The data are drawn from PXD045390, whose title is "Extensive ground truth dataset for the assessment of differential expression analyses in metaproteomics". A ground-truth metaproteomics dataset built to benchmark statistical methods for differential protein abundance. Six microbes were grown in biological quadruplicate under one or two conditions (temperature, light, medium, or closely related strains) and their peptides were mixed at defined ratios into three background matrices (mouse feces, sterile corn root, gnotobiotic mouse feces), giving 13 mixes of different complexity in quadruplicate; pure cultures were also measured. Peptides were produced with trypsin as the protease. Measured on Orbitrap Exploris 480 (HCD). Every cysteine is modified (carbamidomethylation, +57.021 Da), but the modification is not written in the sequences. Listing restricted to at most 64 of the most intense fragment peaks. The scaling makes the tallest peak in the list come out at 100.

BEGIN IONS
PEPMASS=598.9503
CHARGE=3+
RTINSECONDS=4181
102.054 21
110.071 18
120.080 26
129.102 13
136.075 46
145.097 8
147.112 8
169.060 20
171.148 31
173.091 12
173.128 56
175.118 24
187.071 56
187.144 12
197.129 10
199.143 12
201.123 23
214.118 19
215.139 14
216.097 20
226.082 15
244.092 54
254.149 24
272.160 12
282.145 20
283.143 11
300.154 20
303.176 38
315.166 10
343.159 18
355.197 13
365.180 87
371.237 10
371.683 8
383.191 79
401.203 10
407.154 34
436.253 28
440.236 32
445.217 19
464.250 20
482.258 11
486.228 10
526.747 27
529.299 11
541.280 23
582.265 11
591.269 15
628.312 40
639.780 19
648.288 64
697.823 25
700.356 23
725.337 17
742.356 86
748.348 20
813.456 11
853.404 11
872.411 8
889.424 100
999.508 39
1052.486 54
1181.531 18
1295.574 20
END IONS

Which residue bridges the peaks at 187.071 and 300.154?
Subtraction gives 113.083, which matches the residue mass of leucine or isoleucine (L/I) (113.084).

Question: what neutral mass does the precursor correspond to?
Mass (neutral) 1793.829 Da, computed as (m/z − 1.00728) × 3.

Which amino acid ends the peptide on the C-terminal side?
The residue is arginine (R).

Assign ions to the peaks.
889.424 = y_8; 742.356 = y_7; 383.191 = b_4-H2O; 648.288 = y_11(2+); 187.071 = b_2; 173.128 = int(TV-CO); 1052.486 = y_9; 244.092 = int(NE); 136.075 = immonium Y; 628.312 = y_6; 303.176 = y_3; 407.154 = int(NEY); 440.236 = y_4; 526.747 = y_9(2+); 120.080 = immonium F; 697.823 = y_12(2+); 175.118 = y_1; 541.280 = y_5; 201.123 = int(TV); 102.054 = a_1; 282.145 = b_3-H2O; 216.097 = int(NE-CO); 1295.574 = y_11; 169.060 = b_2-H2O; 748.348 = y_13(2+); 300.154 = b_3; 445.217 = y_8(2+); 639.780 = y_11-NH3(2+); 214.118 = int(VN); 110.071 = immonium H; 343.159 = int(VNE); 1181.531 = y_10; 725.337 = b_7-H2O; 591.269 = y_10(2+); 226.082 = int(NE-H2O); 215.139 = int(LT); 272.160 = a_3; 187.144 = int(LT-CO); 482.258 = b_5-H2O; 582.265 = y_10-H2O(2+); 197.129 = int(LT-H2O); 401.203 = b_4; 315.166 = int(TVN); 371.683 = y_7(2+)

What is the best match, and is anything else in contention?
EGLTVNEYFNSTHGAR
How sure: 0.99

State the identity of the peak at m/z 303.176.
The ion observed at m/z 303.176 is y_3. It represents the last 3 residues (GAR), charge 1+.

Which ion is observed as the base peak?
The signal at m/z 889.424 corresponds to y_8, namely the last 8 residues (FNSTHGAR), charge 1+.

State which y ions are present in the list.
y1, y3, y4, y5, y6, y7, y8, y9, y10, y11, y12 and y13.